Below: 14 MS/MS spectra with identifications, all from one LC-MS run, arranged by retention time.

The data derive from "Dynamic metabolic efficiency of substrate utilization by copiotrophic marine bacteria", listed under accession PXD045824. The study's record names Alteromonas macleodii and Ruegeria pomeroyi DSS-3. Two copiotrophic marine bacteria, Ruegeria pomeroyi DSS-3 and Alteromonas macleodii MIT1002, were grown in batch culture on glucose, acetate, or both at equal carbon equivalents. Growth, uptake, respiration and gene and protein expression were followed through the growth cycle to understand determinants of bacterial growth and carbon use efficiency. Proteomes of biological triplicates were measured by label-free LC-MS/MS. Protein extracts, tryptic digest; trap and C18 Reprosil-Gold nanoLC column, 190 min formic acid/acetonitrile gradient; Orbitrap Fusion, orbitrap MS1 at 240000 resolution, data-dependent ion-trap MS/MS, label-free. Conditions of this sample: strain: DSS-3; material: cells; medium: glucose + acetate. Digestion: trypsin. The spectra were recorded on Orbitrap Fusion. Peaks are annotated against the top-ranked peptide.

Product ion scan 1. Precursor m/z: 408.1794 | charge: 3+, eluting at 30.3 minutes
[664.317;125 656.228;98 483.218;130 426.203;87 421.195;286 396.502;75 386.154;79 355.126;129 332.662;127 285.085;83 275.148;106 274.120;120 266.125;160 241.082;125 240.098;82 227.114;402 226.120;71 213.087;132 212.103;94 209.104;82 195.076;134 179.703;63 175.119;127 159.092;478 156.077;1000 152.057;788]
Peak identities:
- y1, 156.08
- y2, 227.11
- y4, 421.20
- y5++, 275.15
- y6, 664.32
- y6++, 332.66
- y8++, 483.22
- y2-H2O, 209.10
- b2-H2O, 240.10
- b2-NH3, 241.08
- b3-H2O, 355.13
- b5-H2O, 656.23
- int. GHA, 266.13
- immonium W, 159.09
Candidate: QEDWDKGHAH - near certain
Modified residues: none
Bonds covered: 6 of 9
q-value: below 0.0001

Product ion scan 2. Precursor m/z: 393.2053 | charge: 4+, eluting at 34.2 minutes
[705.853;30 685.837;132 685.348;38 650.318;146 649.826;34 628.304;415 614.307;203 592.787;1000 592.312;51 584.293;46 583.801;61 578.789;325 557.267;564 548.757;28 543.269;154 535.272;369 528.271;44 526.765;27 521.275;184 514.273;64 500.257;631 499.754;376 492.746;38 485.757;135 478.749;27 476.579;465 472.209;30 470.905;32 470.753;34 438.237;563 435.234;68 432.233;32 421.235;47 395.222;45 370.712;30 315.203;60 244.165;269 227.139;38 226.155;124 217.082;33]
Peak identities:
- y2, 244.17
- y3, 315.20
- y10+++, 395.22
- y11+++, 438.24
- y12+++, 476.58
- y13+++, 500.26
- b11++, 628.30
- y2-H2O, 226.16
- y2-NH3, 227.14
- y12-NH3++, 705.85
Candidate: AADERLQGREEAPK - near certain
Modified residues: none
Bonds covered: 6 of 13
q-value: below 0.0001

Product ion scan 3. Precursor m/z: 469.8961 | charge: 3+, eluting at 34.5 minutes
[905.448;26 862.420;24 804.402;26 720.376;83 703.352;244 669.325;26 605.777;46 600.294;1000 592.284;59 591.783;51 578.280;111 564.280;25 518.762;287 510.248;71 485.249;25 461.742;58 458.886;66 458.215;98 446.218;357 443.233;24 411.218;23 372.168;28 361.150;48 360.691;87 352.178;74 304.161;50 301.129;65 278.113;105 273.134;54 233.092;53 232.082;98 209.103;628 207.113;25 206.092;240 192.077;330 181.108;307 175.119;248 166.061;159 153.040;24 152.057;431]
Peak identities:
- y1, 175.12
- y2, 304.16
- y5, 720.38
- y5++, 360.69
- y6++, 411.22
- y7++, 461.74
- y8++, 518.76
- y9++, 600.29
- y10+++, 446.22
- b2, 209.10
- b3, 372.17
- y3-NH3, 443.23
- y5-NH3, 703.35
- y5-NH3++, 352.18
- y6-NH3, 804.40
- y7-NH3, 905.45
- y8-NH3++, 510.25
- y9-NH3++, 591.78
- a2, 181.11
- int. HY-CO, 273.13
- int. YN, 278.11
- int. HY, 301.13
- y9-NH3++ M+1, 592.28
Candidate: AHYNTTPYRER - near certain
Modified residues: none
Bonds covered: 8 of 10
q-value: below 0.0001

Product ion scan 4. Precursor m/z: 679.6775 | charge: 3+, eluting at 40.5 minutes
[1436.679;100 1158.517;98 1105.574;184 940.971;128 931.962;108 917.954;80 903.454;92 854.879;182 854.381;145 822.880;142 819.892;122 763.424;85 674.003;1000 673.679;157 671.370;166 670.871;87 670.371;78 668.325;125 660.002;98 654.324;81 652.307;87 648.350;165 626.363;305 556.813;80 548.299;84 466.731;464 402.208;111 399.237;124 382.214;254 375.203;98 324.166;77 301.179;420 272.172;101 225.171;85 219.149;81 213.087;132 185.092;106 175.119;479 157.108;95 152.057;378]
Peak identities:
- y1, 175.12
- y5++, 301.18
- y7++, 402.21
- y8++, 466.73
- y15++, 819.89
- y17++, 940.97
- b3, 399.24
- b6, 626.36
- b7, 763.42
- b7++, 382.21
- b10, 1105.57
- b13, 1436.68
- b17++, 931.96
- y1-H2O, 157.11
- y10-NH3, 1158.52
- precursor-H2O+++, 673.68
- precursor-NH3+++, 674.00
Candidate: RIEGVAHVQDESDRNGVR - very likely
Modified residues: none
Bonds covered: 8 of 17
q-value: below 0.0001

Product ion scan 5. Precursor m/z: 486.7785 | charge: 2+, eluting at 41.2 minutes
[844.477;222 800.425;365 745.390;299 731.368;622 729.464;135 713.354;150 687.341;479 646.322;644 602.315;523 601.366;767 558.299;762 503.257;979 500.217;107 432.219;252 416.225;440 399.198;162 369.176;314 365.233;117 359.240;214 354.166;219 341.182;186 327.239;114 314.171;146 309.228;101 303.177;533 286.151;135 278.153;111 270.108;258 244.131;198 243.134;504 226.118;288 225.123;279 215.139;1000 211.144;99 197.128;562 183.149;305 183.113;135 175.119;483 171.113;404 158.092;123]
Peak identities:
- y1, 175.12
- y3, 359.24
- y5, 601.37
- y6, 729.46
- y6++, 365.23
- y1-NH3, 158.09
Candidate: GADKLEIAR - very likely
Modified residues: none
Bonds covered: 4 of 8
Looks chimeric with: AVLEAAPSGR [z=2] - b2 171.11, y4 416.23, y6 558.30, y7 687.34, y8 800.43

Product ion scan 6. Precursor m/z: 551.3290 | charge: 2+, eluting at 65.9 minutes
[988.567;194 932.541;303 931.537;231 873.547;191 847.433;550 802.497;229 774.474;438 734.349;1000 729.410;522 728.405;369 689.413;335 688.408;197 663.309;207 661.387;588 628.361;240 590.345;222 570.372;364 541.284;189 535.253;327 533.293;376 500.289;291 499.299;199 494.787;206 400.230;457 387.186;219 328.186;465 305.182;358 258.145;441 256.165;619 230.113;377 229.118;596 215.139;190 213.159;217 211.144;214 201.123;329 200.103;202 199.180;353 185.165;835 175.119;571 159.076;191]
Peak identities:
- y3, 305.18
- y5, 533.29
- y6, 661.39
- y7, 774.47
- y8, 873.55
- y9, 988.57
- y9++, 494.79
- b2, 229.12
- b3, 328.19
- y5-H2O++, 258.15
- a2, 201.12
- int. LDGT, 387.19
Candidate: LDVIKLDGTK - near certain
Modified residues: none
Bonds covered: 6 of 9
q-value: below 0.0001

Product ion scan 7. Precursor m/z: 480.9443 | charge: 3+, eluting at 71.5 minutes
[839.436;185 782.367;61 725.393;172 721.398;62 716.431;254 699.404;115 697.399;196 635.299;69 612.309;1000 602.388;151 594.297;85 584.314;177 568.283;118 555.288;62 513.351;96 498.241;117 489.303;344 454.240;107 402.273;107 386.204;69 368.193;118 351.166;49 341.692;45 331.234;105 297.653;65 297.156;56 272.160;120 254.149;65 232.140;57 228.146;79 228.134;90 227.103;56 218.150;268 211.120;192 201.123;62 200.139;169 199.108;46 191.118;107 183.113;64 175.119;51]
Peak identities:
- y2, 218.15
- y3, 331.23
- y4, 402.27
- y5, 489.30
- y6, 602.39
- y7, 716.43
- b2, 228.15
- b4, 454.24
- b5, 555.29
- b6, 612.31
- b7, 725.39
- b8, 839.44
- y2-H2O, 200.14
- y2-NH3, 201.12
- y7-NH3, 699.40
- b2-NH3, 211.12
- b6-H2O, 594.30
- b6-H2O++, 297.65
- a6, 584.31
- a7, 697.40
- int. PE-CO, 199.11
- int. PE, 227.10
- int. IN, 228.13
- int. TGI-H2O, 254.15
- int. TGI, 272.16
- int. TGIN, 386.20
Candidate: ARPETGINLSAIAK - near certain
Modified residues: none
Bonds covered: 10 of 13
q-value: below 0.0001

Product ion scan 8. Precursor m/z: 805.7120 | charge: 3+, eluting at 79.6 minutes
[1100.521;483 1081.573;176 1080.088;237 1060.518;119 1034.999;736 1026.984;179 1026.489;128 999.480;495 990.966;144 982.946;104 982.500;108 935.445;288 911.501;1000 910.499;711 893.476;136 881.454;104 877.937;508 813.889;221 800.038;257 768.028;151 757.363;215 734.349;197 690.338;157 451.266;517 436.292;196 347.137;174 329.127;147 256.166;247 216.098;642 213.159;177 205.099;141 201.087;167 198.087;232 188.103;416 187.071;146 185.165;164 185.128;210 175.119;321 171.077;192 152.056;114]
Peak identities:
- y1, 175.12
- y3, 451.27
- y7, 881.45
- y8, 982.50
- y13++, 813.89
- y14++, 877.94
- y15++, 935.45
- y16++, 999.48
- y17++, 1035.00
- y17+++, 690.34
- y18++, 1100.52
- b2, 216.10
- b3, 347.14
- y16-NH3++, 990.97
- y17-NH3++, 1026.49
- b2-H2O, 198.09
- b3-H2O, 329.13
- a2, 188.10
- precursor-NH3+++, 800.04
- int. AL, 185.13
- y17-NH3++ M+1, 1026.98
Candidate: NTMAQDKNMNRETALMDIYR - near certain
Modified residues: none
Bonds covered: 10 of 19
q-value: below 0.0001

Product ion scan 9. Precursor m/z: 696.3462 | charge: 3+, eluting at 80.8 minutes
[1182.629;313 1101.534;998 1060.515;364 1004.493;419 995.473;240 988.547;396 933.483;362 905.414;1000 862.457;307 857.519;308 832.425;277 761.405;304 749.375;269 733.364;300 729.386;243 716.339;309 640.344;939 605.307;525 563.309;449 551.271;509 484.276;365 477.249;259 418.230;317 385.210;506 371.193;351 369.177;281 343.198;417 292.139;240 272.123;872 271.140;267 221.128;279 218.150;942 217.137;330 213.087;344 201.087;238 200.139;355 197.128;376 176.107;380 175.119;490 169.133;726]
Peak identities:
- y2, 218.15
- y4, 477.25
- y6, 605.31
- y7, 733.36
- y9, 905.41
- y11, 1101.53
- y11++, 551.27
- b3, 272.12
- b4, 371.19
- b5, 484.28
- b12, 1182.63
- y2-H2O, 200.14
- y7-NH3, 716.34
- a4, 343.20
- int. PV-CO, 169.13
- int. PV, 197.13
- int. PVGD, 369.18
- int. GDVI, 385.21
Candidate: VGDVILGC(+57.02)TAPVGDQGAC(+57.02)VAK - near certain
Modified residues: carbamidomethylation on C8 and carbamidomethylation on C18
Bonds covered: 9 of 20
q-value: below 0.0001
Looks chimeric with: LPGHMNVLLAEAK [z=2] - y4 418.23, b7 749.38, b8 862.46, y9 988.55

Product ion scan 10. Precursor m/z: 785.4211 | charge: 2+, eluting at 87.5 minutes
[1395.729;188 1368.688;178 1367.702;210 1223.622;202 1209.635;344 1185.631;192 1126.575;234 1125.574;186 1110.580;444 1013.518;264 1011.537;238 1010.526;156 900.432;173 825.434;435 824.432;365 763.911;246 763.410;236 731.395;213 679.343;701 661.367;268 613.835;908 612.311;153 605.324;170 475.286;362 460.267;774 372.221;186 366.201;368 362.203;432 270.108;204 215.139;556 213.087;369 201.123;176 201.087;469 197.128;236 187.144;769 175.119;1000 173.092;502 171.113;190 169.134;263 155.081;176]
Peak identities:
- y1, 175.12
- y3, 460.27
- y5, 731.40
- y10++, 613.84
- b2, 215.14
- b10, 1110.58
- b12, 1395.73
- y7-NH3, 900.43
- y8-NH3, 1013.52
- y10-NH3, 1209.64
- y10-NH3++, 605.32
- b2-H2O, 197.13
- a2, 187.14
Candidate: TLEPVLADRDWVR - very likely
Modified residues: none
Bonds covered: 5 of 12
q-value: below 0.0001
Looks chimeric with: AESGPDSVYWLGSAK [z=2] - b2 201.09, y4 362.20, y5 475.29, y6 661.37, y7 824.43, y9 1010.53

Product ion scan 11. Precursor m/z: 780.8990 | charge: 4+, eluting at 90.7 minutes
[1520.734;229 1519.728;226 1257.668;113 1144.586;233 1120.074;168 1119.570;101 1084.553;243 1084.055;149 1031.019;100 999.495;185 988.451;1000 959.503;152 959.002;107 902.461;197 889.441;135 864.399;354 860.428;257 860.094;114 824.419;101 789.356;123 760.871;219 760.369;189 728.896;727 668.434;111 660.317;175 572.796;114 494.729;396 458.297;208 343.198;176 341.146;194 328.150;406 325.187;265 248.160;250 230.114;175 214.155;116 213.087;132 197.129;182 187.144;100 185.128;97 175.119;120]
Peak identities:
- y6, 864.40
- y12, 1519.73
- y12++, 760.37
- y13++, 824.42
- y15++, 902.46
- y16++, 959.00
- y18++, 1084.06
- y19++, 1119.57
- y22+++, 860.09
- b3, 343.20
- b2-H2O, 197.13
- b3-H2O, 325.19
- a2, 187.14
- int. PDQ, 341.15
- y12++ M+1, 760.87
- y22+++ M+1, 860.43
- y16++ M+1, 959.50
- y18++ M+1, 1084.55
- y19++ M+1, 1120.07
- y12 M+1, 1520.73
Candidate: LTQLSPDQASYIGVKPEGPFKPEHYRY - very likely
Modified residues: none
Bonds covered: 9 of 26
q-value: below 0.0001

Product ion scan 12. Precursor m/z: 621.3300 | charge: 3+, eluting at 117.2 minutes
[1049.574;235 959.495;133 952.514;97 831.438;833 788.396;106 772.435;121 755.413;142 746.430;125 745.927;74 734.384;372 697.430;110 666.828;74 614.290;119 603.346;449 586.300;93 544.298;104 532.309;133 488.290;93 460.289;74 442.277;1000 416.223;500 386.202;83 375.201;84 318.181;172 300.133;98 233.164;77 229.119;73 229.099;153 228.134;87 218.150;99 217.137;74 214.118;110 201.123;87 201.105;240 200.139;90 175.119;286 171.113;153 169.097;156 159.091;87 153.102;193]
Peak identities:
- y2, 218.15
- y5, 532.31
- y6, 603.35
- y7, 734.38
- y8, 831.44
- y8++, 416.22
- y10, 959.50
- b2, 171.11
- b3, 318.18
- b5, 488.29
- b8, 772.44
- y2-H2O, 200.14
- y2-NH3, 201.12
- b2-H2O, 153.10
- b8-NH3, 755.41
- a5, 460.29
- int. AP, 169.10
- int. PM-CO, 201.11
- int. NL, 228.13
- int. PM, 229.10
- int. GFIG, 375.20
- int. ASNL, 386.20
Candidate: IGFIGLGNMGAPMASNLAK - very likely
Modified residues: none
Bonds covered: 10 of 18
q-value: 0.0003

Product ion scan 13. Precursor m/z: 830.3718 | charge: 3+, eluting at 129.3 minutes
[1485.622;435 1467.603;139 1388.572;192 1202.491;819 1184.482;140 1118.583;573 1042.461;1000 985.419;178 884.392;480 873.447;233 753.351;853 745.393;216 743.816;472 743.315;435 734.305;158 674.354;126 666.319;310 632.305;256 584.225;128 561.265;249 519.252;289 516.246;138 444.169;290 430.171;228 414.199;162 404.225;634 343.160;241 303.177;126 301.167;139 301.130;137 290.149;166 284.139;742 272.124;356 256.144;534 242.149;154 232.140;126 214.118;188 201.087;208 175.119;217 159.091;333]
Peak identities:
- y1, 175.12
- y2, 232.14
- y3, 303.18
- y4, 404.23
- y5, 519.25
- y6, 666.32
- y7, 753.35
- y8, 884.39
- y10, 1042.46
- y11, 1202.49
- y12, 1388.57
- y13, 1485.62
- y13++, 743.32
- b3, 214.12
- b4, 343.16
- b5, 414.20
- b6, 561.27
- b7, 632.31
- b8, 745.39
- b10, 873.45
- y11-H2O, 1184.48
- y13-H2O, 1467.60
- y13-H2O++, 734.31
- int. AE, 201.09
- int. LAG, 242.15
- int. PW-CO, 256.14
- int. AAE, 272.12
- int. PW, 284.14
- int. AFA, 290.15
- int. PWC(+57.02), 444.17
- immonium W, 159.09
- y13++ M+1, 743.82
Candidate: AAAEAFALAGMPWC(+57.02)GTMSFDTAGR - near certain
Modified residues: carbamidomethylation on C14
Bonds covered: 19 of 23
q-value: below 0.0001

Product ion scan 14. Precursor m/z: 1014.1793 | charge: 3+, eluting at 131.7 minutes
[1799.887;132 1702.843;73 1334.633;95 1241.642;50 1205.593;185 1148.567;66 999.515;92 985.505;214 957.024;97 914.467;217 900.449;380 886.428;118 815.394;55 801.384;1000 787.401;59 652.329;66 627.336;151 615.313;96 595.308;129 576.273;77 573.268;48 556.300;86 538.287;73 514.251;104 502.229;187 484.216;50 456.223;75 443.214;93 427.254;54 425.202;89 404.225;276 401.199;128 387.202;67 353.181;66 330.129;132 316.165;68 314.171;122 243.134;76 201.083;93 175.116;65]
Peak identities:
- y4, 404.23
- y6, 576.27
- y8, 801.38
- y8++, 401.20
- y9, 914.47
- y10, 985.51
- y11, 1148.57
- y12, 1205.59
- y13, 1334.63
- y17, 1702.84
- y18, 1799.89
- y18++, 900.45
- b3, 330.13
- b4, 443.21
- b5, 556.30
- b6, 627.34
- b12, 1241.64
- y4-NH3, 387.20
- y5-NH3, 502.23
- b4-H2O, 425.20
- b5-H2O, 538.29
- int. EL, 243.13
- int. AEL, 314.17
- int. APF, 316.17
- int. PPGT, 353.18
- int. AELL, 427.25
- int. PPGTLE, 595.31
- int. PFAADL, 615.31
Candidate: EAELLAPFAADLPPGTLEGYALPQGDGTAR - near certain
Modified residues: none
Bonds covered: 14 of 29
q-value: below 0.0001